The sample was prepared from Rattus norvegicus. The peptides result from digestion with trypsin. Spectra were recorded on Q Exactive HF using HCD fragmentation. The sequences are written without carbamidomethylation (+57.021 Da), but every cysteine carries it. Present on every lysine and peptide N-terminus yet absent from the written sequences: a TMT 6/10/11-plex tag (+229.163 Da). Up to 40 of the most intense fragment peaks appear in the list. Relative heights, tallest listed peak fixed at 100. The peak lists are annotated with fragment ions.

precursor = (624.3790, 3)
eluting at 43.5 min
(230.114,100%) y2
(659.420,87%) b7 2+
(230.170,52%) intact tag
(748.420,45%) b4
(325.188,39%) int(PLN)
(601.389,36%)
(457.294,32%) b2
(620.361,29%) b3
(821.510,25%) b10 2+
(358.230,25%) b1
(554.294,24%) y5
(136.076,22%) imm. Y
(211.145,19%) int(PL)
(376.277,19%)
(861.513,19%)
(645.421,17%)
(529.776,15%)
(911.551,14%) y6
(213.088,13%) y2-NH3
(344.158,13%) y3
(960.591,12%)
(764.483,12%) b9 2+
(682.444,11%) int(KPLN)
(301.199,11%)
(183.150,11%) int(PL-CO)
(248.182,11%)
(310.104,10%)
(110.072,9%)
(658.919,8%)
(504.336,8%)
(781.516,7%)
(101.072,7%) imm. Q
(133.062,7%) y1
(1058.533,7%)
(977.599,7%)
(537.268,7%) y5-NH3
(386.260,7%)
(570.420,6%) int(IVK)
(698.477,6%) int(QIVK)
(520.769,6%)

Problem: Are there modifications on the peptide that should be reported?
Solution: No modifications to list.

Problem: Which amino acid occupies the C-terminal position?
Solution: Asparagine, N.

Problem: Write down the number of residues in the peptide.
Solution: 12 residues.

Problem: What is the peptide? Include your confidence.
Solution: QVYQIVKPLNPN
Certainty: confident
Alternatives: none

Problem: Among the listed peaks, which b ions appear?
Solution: b1, b2, b3, b4, b7, b9 and b10.

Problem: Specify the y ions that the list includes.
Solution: y1, y2, y3, y5 and y6.

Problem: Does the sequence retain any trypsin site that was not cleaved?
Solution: No missed cleavages.

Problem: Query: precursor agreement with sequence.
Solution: Expected m/z 624.3767; deviation +3.7 ppm.